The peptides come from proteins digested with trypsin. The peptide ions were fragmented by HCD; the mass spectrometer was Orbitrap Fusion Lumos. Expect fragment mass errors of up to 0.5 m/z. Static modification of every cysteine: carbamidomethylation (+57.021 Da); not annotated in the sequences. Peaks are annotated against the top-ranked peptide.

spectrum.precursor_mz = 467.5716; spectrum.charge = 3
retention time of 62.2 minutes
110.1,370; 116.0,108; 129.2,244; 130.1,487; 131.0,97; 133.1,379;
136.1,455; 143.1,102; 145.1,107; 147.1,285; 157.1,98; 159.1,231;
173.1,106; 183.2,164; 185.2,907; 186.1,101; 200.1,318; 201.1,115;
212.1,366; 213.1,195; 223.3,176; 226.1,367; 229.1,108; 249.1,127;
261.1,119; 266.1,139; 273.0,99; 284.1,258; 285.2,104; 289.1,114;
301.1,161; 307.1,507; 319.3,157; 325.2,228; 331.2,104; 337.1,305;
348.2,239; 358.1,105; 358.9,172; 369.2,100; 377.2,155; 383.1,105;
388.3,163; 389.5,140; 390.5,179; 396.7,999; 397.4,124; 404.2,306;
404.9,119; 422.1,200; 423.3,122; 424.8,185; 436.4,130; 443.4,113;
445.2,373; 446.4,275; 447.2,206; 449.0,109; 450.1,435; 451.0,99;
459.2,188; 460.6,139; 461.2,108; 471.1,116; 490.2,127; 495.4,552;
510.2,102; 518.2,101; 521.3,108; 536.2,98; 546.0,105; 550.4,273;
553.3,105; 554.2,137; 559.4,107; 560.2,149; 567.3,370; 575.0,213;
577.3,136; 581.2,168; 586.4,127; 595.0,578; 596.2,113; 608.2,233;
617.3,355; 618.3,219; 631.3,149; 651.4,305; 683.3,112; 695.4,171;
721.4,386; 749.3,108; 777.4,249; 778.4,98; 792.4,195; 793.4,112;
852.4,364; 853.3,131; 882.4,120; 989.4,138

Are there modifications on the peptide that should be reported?
None.

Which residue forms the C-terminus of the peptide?
Lysine, K.

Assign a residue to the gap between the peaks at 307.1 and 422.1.
The gap equals 115.0 and corresponds to aspartate (D), which has a residue mass of 115.0.

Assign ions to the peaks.
185.2	a2
595.0	y10++
495.4	y8++
307.1	y2
130.1	y1-NH3
721.4	y6
110.1	H immonium
852.4	y7
651.4	y11++
147.1	y1
284.1	b3
608.2	y5
422.1	y3
989.4	y8
853.3	y7 M+1
490.2	b9++
397.4	b7++
521.3	y4 or a5
559.4	y9++

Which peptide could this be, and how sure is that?
VIAQHMLSVDCK
Probability correct: 0.99
Also possible: none close

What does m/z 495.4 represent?
mz=495.4; ion=y8++; description=the last 8 residues (HMLSVDCK), charge 2+

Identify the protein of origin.
Breast cancer anti-estrogen resistance protein 3 homolog (Bcar3, Q9QZK2), residues 546 to 557.